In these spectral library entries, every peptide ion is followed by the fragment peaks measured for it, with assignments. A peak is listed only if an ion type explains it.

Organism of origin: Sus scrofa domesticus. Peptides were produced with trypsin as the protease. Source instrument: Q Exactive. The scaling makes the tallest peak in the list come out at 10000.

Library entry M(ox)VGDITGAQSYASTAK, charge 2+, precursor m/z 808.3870
101.0710: 407 <Imm-Q>
129.1022: 2104 <y1-H2O>
130.0861: 449 <y1-NH3>
136.0755: 575 <Imm-Y>
147.1125: 872 <y1>
183.1127: 690 <b2-CH4SO>
201.1227: 425 <y2-NH3>
218.1496: 595 <y2>
219.1160: 10000 <a2>
240.1342: 560 <b3-CH4SO>
247.1109: 3276 <b2>
272.1230: 408 <internal-VGD>
304.1317: 1583 <b3>
319.1965: 538 <y3>
355.1612: 973 <b4-CH4SO>
358.1713: 409 <internal-TGAQ>
387.1862: 223 <internal-GDIT>
406.2289: 1716 <y4>
419.1586: 3882 <b4>
477.2666: 1893 <y5>
504.2516: 762 <a5>
532.2432: 380 <b5>
640.3318: 1018 <y6>
727.3622: 1565 <y7>
838.3911: 801 <y8-NH3>
855.4122: 1235 <y8>
926.4579: 905 <y9>
983.4749: 3674 <y10>
1084.5261: 4580 <y11>
1197.6052: 1250 <y12>
1279.5641: 551 <b13-H2O>
1369.6580: 2017 <y14>
Confidence: 0.99

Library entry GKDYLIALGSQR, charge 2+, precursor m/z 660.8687
101.0712: 811 <Imm-Q>
136.0756: 10000 <Imm-Y>
169.0963: 1117 <b2-NH3>
175.1187: 3400 <y1>
186.1232: 3253 <b2>
283.1402: 1260 <b3-H2O>
301.1503: 2595 <b3>
447.2292: 1368 <y4>
631.3526: 6255 <y6>
744.4361: 7330 <y7>
1020.5786: 1474 <y9>
Confidence: 0.99

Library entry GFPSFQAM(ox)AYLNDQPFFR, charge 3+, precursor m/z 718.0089
101.0713: 1488 <Imm-Q>
120.0808: 10000 <Imm-F>
136.0755: 8989 <Imm-Y>
167.0813: 621 <internal-PS-H2O>
175.1188: 2932 <y1>
177.1021: 4583 <a2>
185.0919: 954 <internal-PS>
205.0967: 891 <b2>
207.1115: 696 <internal-SF-CO>
217.1332: 714 <internal-FP-CO>
219.0795: 774 <internal-AM(ox)>
228.1341: 827 <internal-LN>
230.0771: 578 <internal-ND>
235.1065: 900 <internal-SF>
245.1288: 781 <internal-FP>
283.6571: 742 <y4(2+)>
305.1611: 638 <y2-NH3>
322.1858: 857 <y2>
460.2191: 1495 <internal-PSFQ>
469.2551: 898 <y3>
531.2558: 1337 <internal-PSFQA>
549.2870: 592 <y4-NH3>
566.3085: 5889 <y4>
677.3398: 1812 <y5-NH3>
678.2904: 709 <internal-PSFQAM(ox)>
694.3678: 3555 <y5>
809.3922: 1230 <y6>
906.4070: 796 <y7-NH3>
923.4369: 3298 <y7>
1019.4924: 556 <y8-NH3>
1036.5201: 1830 <y8>
Confidence: 0.90